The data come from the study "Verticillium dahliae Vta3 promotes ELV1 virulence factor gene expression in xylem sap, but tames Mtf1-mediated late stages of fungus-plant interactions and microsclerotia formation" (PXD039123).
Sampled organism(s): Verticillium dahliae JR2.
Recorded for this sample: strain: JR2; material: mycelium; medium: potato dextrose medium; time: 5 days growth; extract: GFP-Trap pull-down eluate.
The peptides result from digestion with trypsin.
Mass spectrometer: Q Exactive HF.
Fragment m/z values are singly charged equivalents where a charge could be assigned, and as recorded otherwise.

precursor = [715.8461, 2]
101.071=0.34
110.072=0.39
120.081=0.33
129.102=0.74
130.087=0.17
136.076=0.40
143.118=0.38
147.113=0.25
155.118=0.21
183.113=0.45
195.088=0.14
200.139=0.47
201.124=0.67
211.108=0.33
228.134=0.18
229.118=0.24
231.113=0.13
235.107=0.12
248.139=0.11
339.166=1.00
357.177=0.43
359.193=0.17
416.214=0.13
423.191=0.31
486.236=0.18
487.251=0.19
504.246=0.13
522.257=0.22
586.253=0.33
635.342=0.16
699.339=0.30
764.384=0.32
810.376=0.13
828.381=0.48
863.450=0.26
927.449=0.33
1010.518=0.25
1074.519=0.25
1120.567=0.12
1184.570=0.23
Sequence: EVQFVELYM(ox)EK
Confidence: 99%
Modifications: oxidation on M9
Molecular formula: C65H99N13O21S
Theoretical neutral mass: 1429.6799 Da
Mass error: -1.6 ppm
Protein's organism: Verticillium dahliae
Stretches of unproven order: E1-V2, M9-E10
Interpreted peaks:
mz,ion
147.113,y1+
423.191,y3+
586.253,y4+
699.339,y5+
828.381,y6+
927.449,y7+
1074.519,y8+
229.118,b2+
357.177,b3+
504.246,b4+
129.102,y1-H2O+
130.087,y1-NH3+
359.193,y3-CH4SO+
522.257,y4-CH4SO+
635.342,y5-CH4SO+
764.384,y6-CH4SO+
810.376,y6-H2O+
863.450,y7-CH4SO+
1010.518,y8-CH4SO+
1184.570,y9-H2O+
211.108,b2-H2O+
339.166,b3-H2O+
486.236,b4-H2O+
201.124,a2+
200.139,int(VQ-CO)
228.134,int(VQ)
101.071,Imm-Q
120.081,Imm-F
136.076,Imm-Y